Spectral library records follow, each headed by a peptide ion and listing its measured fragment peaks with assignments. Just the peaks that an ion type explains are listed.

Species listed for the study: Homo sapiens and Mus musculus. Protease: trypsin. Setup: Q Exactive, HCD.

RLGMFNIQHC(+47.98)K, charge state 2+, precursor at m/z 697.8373
147.113	412	y1+
270.193	303	b2+
289.061	263	internal-HC(+47.98)
298.107	862	y2+
327.211	123	b3+
430.262	216	a4+
435.167	826	y3+
458.256	261	b4+
545.213	280	y4-H2O+
546.195	445	y4-NH3+
577.326	217	a5+
605.322	310	b5+
676.307	151	y5+
691.370	115	a6+
719.369	467	b6+
790.345	132	y6+
804.461	571	a7+
832.448	438	b7+
932.517	375	a8+
937.424	134	y7+
943.488	152	b8-NH3+
960.512	999	b8+
1069.576	153	a9+
1097.561	405	b9+
Probability correct: 0.90

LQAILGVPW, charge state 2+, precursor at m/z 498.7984
157.133	38	internal-AI-CO
159.092	33	imm. W
172.109	13	internal-QA-CO
185.129	23	internal-AI
199.180	20	internal-IL-CO
200.102	31	internal-QA
205.097	154	y1+
225.123	28	b2-NH3+
227.176	17	internal-IL
242.150	182	b2+
270.181	51	internal-LGV
284.198	29	internal-ILG
296.161	21	b3-NH3+
298.212	15	internal-AIL
302.150	999	y2+
313.187	180	b3+
355.233	45	internal-AILG
367.233	54	internal-LGVP
383.265	20	internal-ILGV
596.375	25	b6+
Probability correct: 0.99

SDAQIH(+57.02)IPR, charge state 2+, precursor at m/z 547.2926
101.072	193	imm. Q
175.119	220	y1+
203.066	302	b2+
272.172	999	y2+
290.172	317	y4++
385.258	217	y3+
402.164	213	b4+
446.263	292	y7++
579.335	724	y4+
692.418	219	y5+
709.323	572	b6+
Probability correct: 0.90

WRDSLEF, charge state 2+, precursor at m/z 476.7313
159.092	134	imm. W
166.087	999	y1+
201.123	98	internal-SL
243.135	55	internal-LE
277.119	410	y2-H2O+
326.161	161	b2-NH3+
343.189	67	b2+
441.190	59	b3-NH3+
458.216	66	b3+
517.251	89	a4+
528.223	87	b4-NH3+
545.247	324	b4+
630.335	525	a5+
658.331	609	b5+
759.379	521	a6+
787.374	831	b6+
Probability correct: 0.99

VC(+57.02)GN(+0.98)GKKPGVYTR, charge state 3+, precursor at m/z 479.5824
133.044	119	imm. C(cam)
136.076	825	imm. Y
175.120	126	y1+
232.112	328	a2+
260.107	201	b2+
314.219	141	internal-GKK
346.688	150	y6++
503.297	191	y9++
560.810	144	y10++
589.317	518	y11++
669.340	175	y12++
692.373	999	y6+
Probability correct: 0.99